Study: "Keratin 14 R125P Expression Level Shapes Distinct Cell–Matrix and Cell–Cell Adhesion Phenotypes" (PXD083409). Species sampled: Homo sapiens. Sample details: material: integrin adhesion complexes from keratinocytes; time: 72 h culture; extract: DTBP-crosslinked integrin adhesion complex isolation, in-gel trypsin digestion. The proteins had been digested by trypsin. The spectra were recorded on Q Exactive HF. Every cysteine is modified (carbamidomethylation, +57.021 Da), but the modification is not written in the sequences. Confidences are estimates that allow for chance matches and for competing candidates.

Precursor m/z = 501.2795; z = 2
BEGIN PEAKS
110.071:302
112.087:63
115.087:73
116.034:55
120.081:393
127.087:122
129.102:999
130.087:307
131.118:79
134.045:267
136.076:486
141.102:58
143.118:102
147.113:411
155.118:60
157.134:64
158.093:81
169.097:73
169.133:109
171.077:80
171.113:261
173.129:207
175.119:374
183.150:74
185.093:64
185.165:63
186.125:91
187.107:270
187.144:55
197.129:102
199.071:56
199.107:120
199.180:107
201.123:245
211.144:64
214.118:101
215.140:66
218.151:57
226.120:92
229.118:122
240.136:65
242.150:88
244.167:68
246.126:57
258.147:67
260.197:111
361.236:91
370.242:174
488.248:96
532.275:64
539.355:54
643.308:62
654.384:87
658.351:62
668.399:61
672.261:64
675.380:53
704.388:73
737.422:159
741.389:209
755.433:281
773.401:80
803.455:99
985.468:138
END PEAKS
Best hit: TPVKLESID
Certainty: very high
Competing matches: -
Modified residues: none
Precursor error: +0.4 ppm
Bonds covered: 6 of 8
Species: Homo sapiens
Fragment ions:
* 134.045 = y1
* 704.388 = y6
* 803.455 = y7
* 199.107 = b2
* 539.355 = b5
* 668.399 = b6
* 755.433 = b7
* 116.034 = y1-H2O
* 229.118 = y2-H2O
* 737.422 = b7-H2O
* 171.113 = a2